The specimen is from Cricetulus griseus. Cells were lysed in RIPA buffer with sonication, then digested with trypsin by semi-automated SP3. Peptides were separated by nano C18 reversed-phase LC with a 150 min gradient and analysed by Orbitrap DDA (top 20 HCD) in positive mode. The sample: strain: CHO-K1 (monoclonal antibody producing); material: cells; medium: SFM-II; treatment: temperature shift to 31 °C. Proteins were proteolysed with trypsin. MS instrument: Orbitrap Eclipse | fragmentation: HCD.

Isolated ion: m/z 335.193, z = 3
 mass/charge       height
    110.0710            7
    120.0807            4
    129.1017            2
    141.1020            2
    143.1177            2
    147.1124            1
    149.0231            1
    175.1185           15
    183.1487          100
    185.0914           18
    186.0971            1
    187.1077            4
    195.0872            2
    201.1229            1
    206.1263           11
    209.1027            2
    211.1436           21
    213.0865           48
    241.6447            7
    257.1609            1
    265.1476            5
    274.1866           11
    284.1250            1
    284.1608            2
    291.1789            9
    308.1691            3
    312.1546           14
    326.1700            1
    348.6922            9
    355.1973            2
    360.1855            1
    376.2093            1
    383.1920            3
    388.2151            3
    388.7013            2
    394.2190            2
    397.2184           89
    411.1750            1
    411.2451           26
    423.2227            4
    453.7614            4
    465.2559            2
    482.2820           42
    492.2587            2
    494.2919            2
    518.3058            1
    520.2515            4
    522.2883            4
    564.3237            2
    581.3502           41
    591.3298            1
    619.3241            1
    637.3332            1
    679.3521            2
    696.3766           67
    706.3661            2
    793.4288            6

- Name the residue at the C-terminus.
  Arginine, symbol R.

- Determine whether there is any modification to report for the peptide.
  None.

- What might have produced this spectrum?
  PLPDVAHVR
Probability correct: 0.99
Close rivals: nothing close

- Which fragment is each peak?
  {"183.1487": "a2", "397.2184": "y7++", "696.3766": "y6", "213.0865": "internal-PD", "482.2820": "y4", "581.3502": "y5", "411.2451": "y3", "211.1436": "b2", "185.0914": "internal-PD-CO", "175.1185": "y1", "312.1546": "internal-PDV", "206.1263": "y3++", "274.1866": "y2", "291.1789": "y5++", "348.6922": "y6++", "241.6447": "y4++", "110.0710": "immonium H", "793.4288": "y7", "265.1476": "y7+++", "453.7614": "y8++", "522.2883": "b5", "423.2227": "b4", "520.2515": "internal-PDVAH", "383.1920": "internal-PDVA", "308.1691": "internal-VAH", "388.2151": "y7-H2O++", "209.1027": "internal-AH", "388.7013": "y7-NH3++", "679.3521": "y6-NH3", "465.2559": "y4-NH3", "394.2190": "y3-NH3", "564.3237": "y5-NH3", "257.1609": "y2-NH3", "326.1700": "internal-LPD", "186.0971": "internal-PD-CO 13C"}